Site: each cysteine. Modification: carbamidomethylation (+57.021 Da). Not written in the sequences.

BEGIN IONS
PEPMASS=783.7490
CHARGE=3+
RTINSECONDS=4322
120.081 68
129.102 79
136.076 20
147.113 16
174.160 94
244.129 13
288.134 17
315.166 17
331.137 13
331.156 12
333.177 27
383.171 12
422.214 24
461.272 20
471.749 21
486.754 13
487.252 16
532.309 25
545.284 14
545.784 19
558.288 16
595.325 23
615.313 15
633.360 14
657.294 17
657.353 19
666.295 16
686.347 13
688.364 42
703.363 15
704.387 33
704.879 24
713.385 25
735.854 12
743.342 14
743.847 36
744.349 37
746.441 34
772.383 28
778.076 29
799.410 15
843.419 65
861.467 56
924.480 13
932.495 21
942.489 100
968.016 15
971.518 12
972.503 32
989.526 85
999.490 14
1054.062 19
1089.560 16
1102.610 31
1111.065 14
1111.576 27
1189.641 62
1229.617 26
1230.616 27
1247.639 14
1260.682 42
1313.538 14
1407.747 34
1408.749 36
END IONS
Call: KDATAAVDAVFASIQDTLAKGEK
Posterior probability: 99%
Elemental formula: C102H169N27O36 | Precursor error: +1.2 ppm | Share of listed intensity explained: 68% | Bond coverage: 19 of 22 | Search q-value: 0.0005 | Precursor neutral mass: 2348.225 Da | Residues whose order the peaks leave open: T4-A5, T17-L18, G21-E22
Fragment ions:
120.081  Imm-F
129.102  y1-H2O+
147.113  y1+
244.129  b2+
315.166  b3+
333.177  y3+
422.214  b9++
461.272  y4+
471.749  b10++
486.754  y9-NH3++
487.252  b5+
532.309  y5+
545.284  b11++
545.784  b11++ isotope
558.288  b6+
595.325  y11++
615.313  b13-H2O++
657.353  b7+
746.441  y7+
772.383  b8+
778.076  parent-NH3+++
843.419  b9+
861.467  y8+
924.480  b10-H2O+
942.489  b10+
971.518  y9-H2O+
972.503  y9-NH3+
989.526  y9+
1089.560  b11+
1102.610  y10+
1111.065  y22++
1111.576  y22++ isotope
1189.641  y11+
1229.617  b13-H2O+
1230.616  b13-H2O+ isotope
1260.682  y12+
1407.747  y13+
1408.749  y13+ isotope

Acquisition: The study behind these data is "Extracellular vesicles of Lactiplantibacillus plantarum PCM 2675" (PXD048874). The peptides come from proteins digested with trypsin. Data were collected on Q Exactive HF.